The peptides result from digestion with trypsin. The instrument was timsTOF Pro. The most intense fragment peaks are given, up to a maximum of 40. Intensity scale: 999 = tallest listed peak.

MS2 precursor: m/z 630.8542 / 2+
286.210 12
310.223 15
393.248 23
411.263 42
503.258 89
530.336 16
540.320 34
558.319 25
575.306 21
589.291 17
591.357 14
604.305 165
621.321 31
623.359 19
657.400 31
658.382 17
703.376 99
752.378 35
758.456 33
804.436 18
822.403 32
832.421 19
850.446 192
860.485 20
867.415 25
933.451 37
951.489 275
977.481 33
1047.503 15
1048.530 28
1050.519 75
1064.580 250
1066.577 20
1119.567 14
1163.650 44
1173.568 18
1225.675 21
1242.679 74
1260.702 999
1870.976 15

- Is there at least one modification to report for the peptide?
  Modifications to report: none.

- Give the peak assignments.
  393.25 [b4-18], 411.26 [b4], 503.26 [y5], 540.32 [b5-18], 604.31 [y6], 657.40 [b6], 703.38 [y7], 758.46 [b7], 850.45 [y8], 951.49 [y9], 1064.58 [y10], 1163.65 [y11], 1260.70 [precursor]

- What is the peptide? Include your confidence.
  PVLTFVTGNANK 0.99